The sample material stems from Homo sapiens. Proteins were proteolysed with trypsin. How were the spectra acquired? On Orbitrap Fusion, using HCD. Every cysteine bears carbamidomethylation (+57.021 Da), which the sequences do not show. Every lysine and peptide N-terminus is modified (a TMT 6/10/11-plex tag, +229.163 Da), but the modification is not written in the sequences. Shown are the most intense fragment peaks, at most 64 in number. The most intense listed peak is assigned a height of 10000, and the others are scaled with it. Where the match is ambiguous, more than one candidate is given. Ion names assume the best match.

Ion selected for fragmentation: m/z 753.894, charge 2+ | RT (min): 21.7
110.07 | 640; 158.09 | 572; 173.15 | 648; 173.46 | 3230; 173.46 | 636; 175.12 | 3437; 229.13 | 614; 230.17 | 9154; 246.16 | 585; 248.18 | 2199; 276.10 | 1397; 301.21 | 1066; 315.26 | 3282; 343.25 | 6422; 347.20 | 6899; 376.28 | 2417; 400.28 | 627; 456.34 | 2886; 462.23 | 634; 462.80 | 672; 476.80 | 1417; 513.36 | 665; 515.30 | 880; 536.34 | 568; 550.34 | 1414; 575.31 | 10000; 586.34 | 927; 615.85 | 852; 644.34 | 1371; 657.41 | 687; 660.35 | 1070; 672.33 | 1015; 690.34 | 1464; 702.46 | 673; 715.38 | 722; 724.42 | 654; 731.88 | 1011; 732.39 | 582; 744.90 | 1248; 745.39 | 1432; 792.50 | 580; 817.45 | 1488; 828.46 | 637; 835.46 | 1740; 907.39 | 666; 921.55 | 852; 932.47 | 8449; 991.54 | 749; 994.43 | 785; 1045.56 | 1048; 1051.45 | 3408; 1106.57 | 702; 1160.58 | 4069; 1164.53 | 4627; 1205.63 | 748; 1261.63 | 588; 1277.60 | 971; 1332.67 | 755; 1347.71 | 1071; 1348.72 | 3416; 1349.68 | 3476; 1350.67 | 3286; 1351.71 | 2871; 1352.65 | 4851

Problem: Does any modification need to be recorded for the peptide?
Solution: Yes. To be listed: deamidation on N7.

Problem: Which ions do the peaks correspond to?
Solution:
175.12 → y1 +R
246.16 → y2 +A
347.20 → y3 +T
462.23 → y4 +D
575.31 → y5 +L
690.34 → y6 +N(deam)
907.39 → y8 +GC
994.43 → y9 +S
1051.45 → y10 +G
1164.53 → y11 +I
343.25 → b1 +I
456.34 → b2 +I
513.36 → b3 +G
657.41 → b5 +SG
817.45 → b6 +C
932.47 → b7 +N(deam)
1045.56 → b8 +L
1160.58 → b9 +D
1261.63 → b10 +T
1332.67 → b11 +A
158.09 → y1-NH3
229.13 → y2-NH3
672.33 → y6-H2O
315.26 → a1
745.39 → p-NH3(2+)
230.17 → tag ion

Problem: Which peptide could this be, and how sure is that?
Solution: IIGSGCN(deam)LDTAR (almost certain, 99%)

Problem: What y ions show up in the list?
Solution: y1, y2, y3, y4, y5, y6, y8, y9, y10 and y11.

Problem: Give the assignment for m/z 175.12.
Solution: The annotation at m/z 175.12 is y1, which stands for the last residue (R), charge 1+.

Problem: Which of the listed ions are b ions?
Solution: b1, b2, b3, b5, b6, b7, b8, b9, b10 and b11.